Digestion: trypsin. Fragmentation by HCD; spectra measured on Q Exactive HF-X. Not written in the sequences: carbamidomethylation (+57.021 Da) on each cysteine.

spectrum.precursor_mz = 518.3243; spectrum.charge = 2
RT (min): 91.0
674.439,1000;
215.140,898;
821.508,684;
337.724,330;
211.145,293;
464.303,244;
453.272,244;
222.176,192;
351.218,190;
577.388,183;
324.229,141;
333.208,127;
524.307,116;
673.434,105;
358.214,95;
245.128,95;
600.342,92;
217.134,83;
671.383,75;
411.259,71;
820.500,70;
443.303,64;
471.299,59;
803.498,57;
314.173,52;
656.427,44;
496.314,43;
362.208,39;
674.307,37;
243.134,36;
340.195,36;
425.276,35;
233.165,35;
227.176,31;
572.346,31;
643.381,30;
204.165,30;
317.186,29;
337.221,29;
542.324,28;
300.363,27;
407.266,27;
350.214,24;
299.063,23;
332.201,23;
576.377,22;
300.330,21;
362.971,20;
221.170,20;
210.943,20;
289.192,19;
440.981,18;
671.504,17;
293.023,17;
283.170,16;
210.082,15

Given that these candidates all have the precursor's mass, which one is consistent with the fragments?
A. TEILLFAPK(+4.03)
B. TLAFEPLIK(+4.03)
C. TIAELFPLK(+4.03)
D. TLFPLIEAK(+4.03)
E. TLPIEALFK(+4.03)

D.

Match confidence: 0.99
Fragment annotation: [(222.176, "y2"), (351.218, "y3"), (464.303, "y4"), (577.388, "y5"), (674.439, "y6"), (337.724, "y6^2"), (821.508, "y7"), (411.259, "y7^2"), (215.140, "b2"), (362.208, "b3"), (572.346, "b5"), (204.165, "y2-H2O"), (333.208, "y3-H2O"), (656.427, "y6-H2O"), (803.498, "y7-H2O"), (211.145, "internal PL"), (217.134, "internal FP-CO"), (227.176, "internal LI"), (243.134, "internal IE"), (245.128, "internal FP"), (314.173, "internal IEA"), (324.229, "internal PLI"), (358.214, "internal LFP"), (453.272, "internal PLIE"), (471.299, "internal LFPL"), (524.307, "internal PLIEA")]